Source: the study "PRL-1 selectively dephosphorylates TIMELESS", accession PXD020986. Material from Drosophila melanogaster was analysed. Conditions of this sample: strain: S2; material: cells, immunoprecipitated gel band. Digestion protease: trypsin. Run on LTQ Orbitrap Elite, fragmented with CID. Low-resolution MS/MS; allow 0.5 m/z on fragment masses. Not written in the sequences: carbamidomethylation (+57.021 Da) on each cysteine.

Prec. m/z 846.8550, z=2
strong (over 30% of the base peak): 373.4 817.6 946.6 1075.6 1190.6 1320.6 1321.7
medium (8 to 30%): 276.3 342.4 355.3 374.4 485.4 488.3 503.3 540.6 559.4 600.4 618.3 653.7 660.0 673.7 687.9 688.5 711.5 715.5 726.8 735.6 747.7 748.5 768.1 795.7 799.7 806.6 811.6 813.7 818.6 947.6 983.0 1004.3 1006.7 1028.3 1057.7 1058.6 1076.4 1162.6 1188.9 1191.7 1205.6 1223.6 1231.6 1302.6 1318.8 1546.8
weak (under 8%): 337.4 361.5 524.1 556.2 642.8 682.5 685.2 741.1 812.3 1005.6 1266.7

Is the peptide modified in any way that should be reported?
No, there is none to report.

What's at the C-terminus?
That is lysine (K).

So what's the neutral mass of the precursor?
Applying (m/z − 1.00728) × 2 yields 1691.695 Da.

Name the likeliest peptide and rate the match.
1) ASSEKDEEEAEDPEK - high

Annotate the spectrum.
y2 (276.3), y3-H2O (355.3), y3 (373.4), y3 iso1 (374.4), b5-H2O (485.4), y4 (488.3), b5 (503.3), b6-H2O or y5-NH3 (600.4), b6 (618.3), y11(2+) (660.0), y6 (688.5), y13(2+) (768.1), y14(2+) (811.6), y7 (817.6), y7 iso1 (818.6), y8 (946.6), y8 iso1 (947.6), b9 (1005.6), b10-H2O or y9-NH3 (1058.6), y9 (1075.6), y9 iso1 (1076.4), y10 (1190.6), y10 iso1 (1191.7), b11 (1205.6), b12-H2O (1302.6), y11 (1318.8), b12 (1320.6), b12 iso1 (1321.7), b14 (1546.8)

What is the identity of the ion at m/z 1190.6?
The signal at m/z 1190.6 is annotated y10: the last 10 residues (DEEEAEDPEK), charge 1+.